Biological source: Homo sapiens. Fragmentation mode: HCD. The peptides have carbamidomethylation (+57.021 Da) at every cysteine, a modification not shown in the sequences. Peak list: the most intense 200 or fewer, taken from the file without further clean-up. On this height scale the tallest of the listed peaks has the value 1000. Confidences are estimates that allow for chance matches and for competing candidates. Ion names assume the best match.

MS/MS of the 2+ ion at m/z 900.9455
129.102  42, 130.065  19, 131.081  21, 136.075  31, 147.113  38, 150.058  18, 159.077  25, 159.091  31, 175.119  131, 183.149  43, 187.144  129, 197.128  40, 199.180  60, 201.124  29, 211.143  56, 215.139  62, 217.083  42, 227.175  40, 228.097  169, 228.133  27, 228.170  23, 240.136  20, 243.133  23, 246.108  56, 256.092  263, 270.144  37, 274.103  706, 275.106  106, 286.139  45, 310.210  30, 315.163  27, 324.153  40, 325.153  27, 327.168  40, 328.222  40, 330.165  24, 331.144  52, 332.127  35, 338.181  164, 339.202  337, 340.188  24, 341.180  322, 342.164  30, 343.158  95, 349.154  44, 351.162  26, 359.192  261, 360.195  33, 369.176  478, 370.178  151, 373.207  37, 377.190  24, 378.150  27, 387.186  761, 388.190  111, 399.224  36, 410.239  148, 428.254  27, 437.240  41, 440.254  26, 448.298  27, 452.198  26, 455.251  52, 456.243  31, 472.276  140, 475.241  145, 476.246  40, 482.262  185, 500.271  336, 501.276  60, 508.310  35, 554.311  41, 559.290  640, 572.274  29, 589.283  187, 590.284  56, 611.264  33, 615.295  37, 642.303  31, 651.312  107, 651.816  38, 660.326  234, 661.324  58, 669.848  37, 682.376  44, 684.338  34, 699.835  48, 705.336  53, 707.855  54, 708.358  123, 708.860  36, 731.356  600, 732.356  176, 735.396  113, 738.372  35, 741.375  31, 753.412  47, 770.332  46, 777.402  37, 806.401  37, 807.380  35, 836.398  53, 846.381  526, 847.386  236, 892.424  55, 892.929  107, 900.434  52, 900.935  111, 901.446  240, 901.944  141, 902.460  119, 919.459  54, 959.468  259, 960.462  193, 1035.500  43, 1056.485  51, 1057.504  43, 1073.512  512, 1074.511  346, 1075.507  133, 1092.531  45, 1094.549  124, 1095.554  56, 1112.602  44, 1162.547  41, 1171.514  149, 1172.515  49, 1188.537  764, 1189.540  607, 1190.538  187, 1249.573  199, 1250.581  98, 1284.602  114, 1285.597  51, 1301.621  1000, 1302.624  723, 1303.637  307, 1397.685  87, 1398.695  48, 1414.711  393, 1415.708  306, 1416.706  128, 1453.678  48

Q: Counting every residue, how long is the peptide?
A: Residue count: 16.

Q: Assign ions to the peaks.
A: 136.075 imm(Y), 175.119 y1+, 187.144 internal TI-CO, 197.128 internal TI-H2O, 199.180 internal II-CO, 215.139 internal TI, 217.083 internal DT, 227.175 internal II, 228.133 internal NL, 246.108 a3+, 256.092 b3-H2O+, 274.103 b3+, 275.106 b3+ isotope, 310.210 internal TII-H2O, 328.222 internal TII, 330.165 internal DTI, 338.181 y2+, 343.158 internal LDN, 359.192 a4+, 360.195 a4+ isotope, 369.176 b4-H2O+, 370.178 b4-H2O+ isotope, 387.186 b4+, 388.190 b4+ isotope, 456.243 internal ILDN, 472.276 a5+, 475.241 y3+, 476.246 y3+ isotope, 482.262 b5-H2O+, 500.271 b5+, 501.276 b5+ isotope, 589.283 y4+, 590.284 y4+ isotope, 642.303 y11-H2O++, 651.312 y11++, 651.816 y11++ isotope, 660.326 y5+, 661.324 y5+ isotope, 707.855 y12++, 731.356 y6+, 732.356 y6+ isotope, 806.401 y14-NH3++, 846.381 y7+, 847.386 y7+ isotope, 892.424 prec-NH3++, 892.929 prec-NH3++ isotope, 959.468 y8+, 1056.485 y9-NH3+, 1073.512 y9+, 1074.511 y9+ isotope, 1075.507 y9+ 2nd isotope, 1171.514 y10-NH3+, 1172.515 y10-NH3+ isotope, 1188.537 y10+, 1189.540 y10+ isotope, 1190.538 y10+ 2nd isotope, 1284.602 y11-NH3+, 1285.597 y11-NH3+ isotope, 1301.621 y11+, 1302.624 y11+ isotope, 1303.637 y11+ 2nd isotope, 1397.685 y12-NH3+, 1398.695 y12-NH3+ isotope, 1414.711 y12+, 1415.708 y12+ isotope, 1416.706 y12+ 2nd isotope

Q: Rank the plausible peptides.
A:
  GDTIILDNLDAANHYR 99%

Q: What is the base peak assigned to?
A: Identity of m/z 1301.621: y11+ - the last 11 residues (LDNLDAANHYR), charge 1+.

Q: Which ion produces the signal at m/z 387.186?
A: m/z 387.186 is assigned as b4+, that is, the first 4 residues (GDTI), charge 1+.

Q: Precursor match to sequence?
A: -2.1 ppm, based on a calculated m/z of 900.9474.

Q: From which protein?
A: Structural maintenance of chromosomes flexible hinge domain-containing protein 1 (SMCHD1, A6NHR9), residues 1832 to 1847.